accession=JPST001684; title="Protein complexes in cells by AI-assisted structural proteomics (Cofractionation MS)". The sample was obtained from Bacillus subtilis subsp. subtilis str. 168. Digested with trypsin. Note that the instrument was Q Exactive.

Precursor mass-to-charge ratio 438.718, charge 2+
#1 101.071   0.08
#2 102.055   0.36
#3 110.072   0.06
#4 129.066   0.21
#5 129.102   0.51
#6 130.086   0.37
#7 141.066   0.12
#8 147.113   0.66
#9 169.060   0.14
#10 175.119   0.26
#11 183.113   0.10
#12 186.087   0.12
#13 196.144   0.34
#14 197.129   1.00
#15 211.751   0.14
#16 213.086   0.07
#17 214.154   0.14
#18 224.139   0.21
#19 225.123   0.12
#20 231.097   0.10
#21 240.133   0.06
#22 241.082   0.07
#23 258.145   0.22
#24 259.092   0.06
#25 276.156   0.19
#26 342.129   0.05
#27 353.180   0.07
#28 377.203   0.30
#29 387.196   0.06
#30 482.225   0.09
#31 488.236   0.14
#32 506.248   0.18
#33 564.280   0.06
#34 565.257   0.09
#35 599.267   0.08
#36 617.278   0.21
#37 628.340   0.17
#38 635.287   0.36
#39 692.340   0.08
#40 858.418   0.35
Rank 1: QLEETEK
Reliability: 0.99
Formula: C36H61N9O16 | Matched intensity: 56% | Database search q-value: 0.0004 | Source protein: Uncharacterized HTH-type transcriptional regulator YdhC (ydhC, O05494) | Observed mass: 875.421 Da
Explained peaks: {"101.07": "a1", "102.06": "immonium E", "129.10": "y1-H2O", "130.09": "y1-NH3", "147.11": "y1", "213.09": "int. ET-H2O", "214.15": "a2", "224.14": "b2-H2O", "225.12": "b2-NH3", "231.10": "int. ET", "241.08": "int. EE-H2O", "258.15": "y2-H2O", "259.09": "int. EE", "276.16": "y2", "353.18": "b3-H2O", "377.20": "y3", "482.23": "b4-H2O", "488.24": "y4-H2O", "506.25": "y4", "617.28": "y5-H2O", "635.29": "y5"}